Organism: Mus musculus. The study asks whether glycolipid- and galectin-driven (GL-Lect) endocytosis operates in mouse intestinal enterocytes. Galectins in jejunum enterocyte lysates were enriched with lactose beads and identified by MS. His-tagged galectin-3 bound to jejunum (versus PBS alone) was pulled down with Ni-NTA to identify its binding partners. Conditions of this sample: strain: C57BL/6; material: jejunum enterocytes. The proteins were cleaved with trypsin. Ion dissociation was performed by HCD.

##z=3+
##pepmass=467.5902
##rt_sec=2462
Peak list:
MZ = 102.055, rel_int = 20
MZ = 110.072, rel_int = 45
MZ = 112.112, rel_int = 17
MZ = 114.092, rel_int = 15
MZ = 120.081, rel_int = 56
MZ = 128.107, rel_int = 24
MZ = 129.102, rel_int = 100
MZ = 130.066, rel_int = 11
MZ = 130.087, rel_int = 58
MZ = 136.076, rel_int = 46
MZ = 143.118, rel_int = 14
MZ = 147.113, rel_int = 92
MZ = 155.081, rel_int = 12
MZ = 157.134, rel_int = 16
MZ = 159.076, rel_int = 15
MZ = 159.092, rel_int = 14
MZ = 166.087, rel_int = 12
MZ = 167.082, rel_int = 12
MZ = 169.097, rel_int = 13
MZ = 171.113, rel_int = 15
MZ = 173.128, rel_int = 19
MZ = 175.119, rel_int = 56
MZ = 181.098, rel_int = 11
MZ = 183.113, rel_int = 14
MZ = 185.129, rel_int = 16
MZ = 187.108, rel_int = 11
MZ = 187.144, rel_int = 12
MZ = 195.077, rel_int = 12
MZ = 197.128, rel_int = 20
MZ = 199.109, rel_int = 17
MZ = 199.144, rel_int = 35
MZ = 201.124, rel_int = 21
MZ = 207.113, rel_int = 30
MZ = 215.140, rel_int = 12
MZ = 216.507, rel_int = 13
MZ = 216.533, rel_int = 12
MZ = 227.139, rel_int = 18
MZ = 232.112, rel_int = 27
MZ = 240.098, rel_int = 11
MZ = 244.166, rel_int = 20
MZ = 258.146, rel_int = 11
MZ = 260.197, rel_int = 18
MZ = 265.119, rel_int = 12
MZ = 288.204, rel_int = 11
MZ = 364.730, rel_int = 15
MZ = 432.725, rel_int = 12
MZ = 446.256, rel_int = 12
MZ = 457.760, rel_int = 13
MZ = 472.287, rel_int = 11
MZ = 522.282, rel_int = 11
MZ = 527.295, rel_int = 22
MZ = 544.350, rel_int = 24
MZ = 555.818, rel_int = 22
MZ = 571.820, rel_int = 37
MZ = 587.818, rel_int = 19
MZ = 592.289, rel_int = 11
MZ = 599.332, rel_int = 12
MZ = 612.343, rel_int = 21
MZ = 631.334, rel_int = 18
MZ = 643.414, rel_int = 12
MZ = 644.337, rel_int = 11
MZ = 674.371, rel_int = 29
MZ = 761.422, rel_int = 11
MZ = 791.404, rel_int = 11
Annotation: {"147.113": "y1", "260.197": "y2", "587.818": "y10 2+", "631.334": "y11 2+", "227.139": "b2", "129.102": "y1-H2O", "130.087": "y1-NH3", "201.124": "y4-NH3 2+", "555.818": "y10-CH4SO 2+", "599.332": "y11-CH4SO 2+", "112.112": "a1", "199.144": "a2", "446.256": "parent-CH4SO 3+", "102.055": "E immonium"}
Hits:
* (+26.02)-ISVREPM(+15.99)QTGIK | 35%